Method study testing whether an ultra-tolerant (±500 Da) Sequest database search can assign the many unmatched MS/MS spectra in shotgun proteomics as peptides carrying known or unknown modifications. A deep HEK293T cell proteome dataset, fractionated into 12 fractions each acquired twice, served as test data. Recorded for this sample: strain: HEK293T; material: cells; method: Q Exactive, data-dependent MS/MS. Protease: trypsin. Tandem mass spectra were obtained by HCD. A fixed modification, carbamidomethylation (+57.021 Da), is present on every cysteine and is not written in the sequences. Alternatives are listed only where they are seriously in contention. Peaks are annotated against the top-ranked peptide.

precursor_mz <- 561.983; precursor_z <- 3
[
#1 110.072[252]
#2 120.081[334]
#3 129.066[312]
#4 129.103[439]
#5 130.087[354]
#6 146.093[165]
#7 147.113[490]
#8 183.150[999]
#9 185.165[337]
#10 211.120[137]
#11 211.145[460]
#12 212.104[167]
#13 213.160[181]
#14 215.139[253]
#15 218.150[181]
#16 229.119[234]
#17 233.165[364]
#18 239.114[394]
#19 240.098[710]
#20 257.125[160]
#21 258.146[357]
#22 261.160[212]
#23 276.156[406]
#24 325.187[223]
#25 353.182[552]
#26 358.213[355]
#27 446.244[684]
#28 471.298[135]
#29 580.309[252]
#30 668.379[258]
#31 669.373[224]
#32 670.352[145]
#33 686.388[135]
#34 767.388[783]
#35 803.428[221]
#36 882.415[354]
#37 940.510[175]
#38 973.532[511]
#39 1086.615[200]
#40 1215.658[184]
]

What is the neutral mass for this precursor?
With 1.00728 as the proton mass, (m/z − 1.00728) × 3 = 1682.927 Da.

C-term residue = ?
Lysine, i.e. K.

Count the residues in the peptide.
It has 14 residues.

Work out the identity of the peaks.
240.10 b2-17; 353.18 b3-17; 973.53 y8; 147.11 y1; 129.10 y1-18; 276.16 y2; 239.11 b2-18; 258.15 y2-18; 130.09 y1-17; 580.31 b5-18; 803.43 y6; 1086.62 y9; 1215.66 y10; 257.13 b2

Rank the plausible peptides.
{"QQLVELGLLREEEK": "high, 99%"}

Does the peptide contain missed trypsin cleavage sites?
The number of missed sites is 1: after R10.

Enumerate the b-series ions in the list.
b2.

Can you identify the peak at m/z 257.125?
The signal at m/z 257.125 corresponds to b2, namely the first 2 residues (QQ), charge 1+.

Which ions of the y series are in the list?
y1, y2, y6, y8, y9 and y10.